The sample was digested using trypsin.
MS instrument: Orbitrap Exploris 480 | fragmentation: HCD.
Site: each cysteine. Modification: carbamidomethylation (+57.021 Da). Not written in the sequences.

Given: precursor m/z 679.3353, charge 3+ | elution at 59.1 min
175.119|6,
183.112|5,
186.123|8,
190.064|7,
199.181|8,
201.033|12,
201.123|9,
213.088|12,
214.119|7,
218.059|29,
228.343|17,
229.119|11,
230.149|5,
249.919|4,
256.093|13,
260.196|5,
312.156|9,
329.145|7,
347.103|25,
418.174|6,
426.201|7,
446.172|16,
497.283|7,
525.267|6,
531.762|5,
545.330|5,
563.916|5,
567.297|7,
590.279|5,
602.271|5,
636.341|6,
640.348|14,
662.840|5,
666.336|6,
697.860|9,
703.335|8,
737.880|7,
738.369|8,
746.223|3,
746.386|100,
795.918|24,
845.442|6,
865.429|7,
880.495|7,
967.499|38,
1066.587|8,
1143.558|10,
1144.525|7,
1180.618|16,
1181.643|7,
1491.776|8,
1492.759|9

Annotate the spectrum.
internal-VN-28 at 186.123, a(2) at 190.064, internal-EV-28 at 201.123, internal-PD at 213.088, internal-VN at 214.119, b(2) at 218.059, internal-EV at 229.119, y(2) at 260.196, internal-VPD at 312.156, internal-DVN at 329.145, b(3) at 347.103, a(4) at 418.174, internal-PDVN at 426.201, b(4) at 446.172, y(9)-17^2 at 525.267, y(4) at 567.297, y(11)^2 at 640.348, y(12)^2 at 697.860, y(13)-17^2 at 737.880, y(13)^2 at 746.386, y(14)^2 at 795.918, y(15)^2 at 845.442, y(8) at 967.499, y(9) at 1066.587, y(10) at 1180.618, y(13) at 1491.776

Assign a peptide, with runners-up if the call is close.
{"GCEVVPDVNVSGQKFCIK": "99%"}

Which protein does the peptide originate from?
Fermitin family homolog 3 (Fermt3, Q8K1B8), residues 402 to 419.

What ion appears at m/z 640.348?
The peak at m/z 640.348 is assigned to y(11)^2, which represents the last 11 residues (VNVSGQKFCIK), charge 2+.

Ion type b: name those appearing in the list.
b2, b3 and b4.